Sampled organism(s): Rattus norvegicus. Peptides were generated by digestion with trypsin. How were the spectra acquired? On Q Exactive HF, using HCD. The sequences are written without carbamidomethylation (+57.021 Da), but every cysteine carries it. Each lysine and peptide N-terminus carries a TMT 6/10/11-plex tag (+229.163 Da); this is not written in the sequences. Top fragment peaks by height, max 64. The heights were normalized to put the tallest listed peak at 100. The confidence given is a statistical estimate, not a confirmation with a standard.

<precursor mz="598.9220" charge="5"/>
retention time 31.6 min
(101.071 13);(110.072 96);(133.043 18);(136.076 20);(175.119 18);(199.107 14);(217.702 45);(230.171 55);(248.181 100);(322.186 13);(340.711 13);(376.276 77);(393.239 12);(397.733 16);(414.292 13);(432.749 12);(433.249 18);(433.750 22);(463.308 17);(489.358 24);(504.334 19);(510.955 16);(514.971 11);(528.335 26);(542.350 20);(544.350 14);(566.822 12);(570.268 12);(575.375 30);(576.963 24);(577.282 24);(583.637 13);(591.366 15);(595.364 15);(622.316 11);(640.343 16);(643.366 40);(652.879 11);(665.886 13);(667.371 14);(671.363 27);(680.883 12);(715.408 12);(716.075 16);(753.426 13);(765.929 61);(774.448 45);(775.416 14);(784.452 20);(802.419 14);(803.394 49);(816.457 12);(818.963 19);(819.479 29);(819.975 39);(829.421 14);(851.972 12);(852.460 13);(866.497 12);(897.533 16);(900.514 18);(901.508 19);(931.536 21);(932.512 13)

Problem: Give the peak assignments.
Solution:
| m/z | ion |
|---|---|
| 101.071 | imm(Q) |
| 133.043 | imm(C(cam)) |
| 230.171 | tag ion |
| 376.276 | y(1) |
| 414.292 | b(2) |
| 504.334 | y(2) |
| 510.955 | y(9)(3+) |
| 528.335 | b(3) |
| 575.375 | y(3) |
| 595.364 | y(6)(2+) |
| 643.366 | b(4) |
| 652.879 | y(7)(2+) |
| 765.929 | y(9)(2+) |
| 803.394 | b(5) |
| 816.457 | y(10)(2+) |
| 851.972 | y(11)(2+) |

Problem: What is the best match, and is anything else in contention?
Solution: {"AINDCPTSSLATPEDKEQAQK": "99%"}

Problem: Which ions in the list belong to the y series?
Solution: y1, y2, y3, y6, y7, y9, y10 and y11.